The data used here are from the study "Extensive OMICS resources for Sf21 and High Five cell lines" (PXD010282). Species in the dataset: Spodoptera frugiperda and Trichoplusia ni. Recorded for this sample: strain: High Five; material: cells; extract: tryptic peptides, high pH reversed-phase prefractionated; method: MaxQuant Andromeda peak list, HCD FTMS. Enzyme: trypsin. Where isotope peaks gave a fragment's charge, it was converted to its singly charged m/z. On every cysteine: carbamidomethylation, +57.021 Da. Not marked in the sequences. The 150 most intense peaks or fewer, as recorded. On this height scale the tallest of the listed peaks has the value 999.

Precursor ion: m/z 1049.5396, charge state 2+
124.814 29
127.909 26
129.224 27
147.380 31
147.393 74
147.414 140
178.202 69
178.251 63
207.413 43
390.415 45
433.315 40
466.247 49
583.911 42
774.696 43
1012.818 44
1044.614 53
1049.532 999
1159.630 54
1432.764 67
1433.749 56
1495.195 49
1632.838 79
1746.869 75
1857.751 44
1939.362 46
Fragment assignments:
m/z 1044.614: y10
m/z 1159.630: y11
m/z 1432.764: y14
m/z 1632.838: y16
m/z 1746.869: y17
m/z 466.247: b4
Likeliest peptide: ITHNAESSVDSAAESLVLVR, very likely
Mods: none; Calculated monoisotopic mass: 2097.0702 Da; Precursor mass error: -2.7 ppm; Intensity explained: 17%; Bond coverage: 5 of 19; From protein: Protein downstream neighbor of son homolog (LOC113504596, A0A7E5WR06); Species: Trichoplusia ni; Observed mass: 2097.065 Da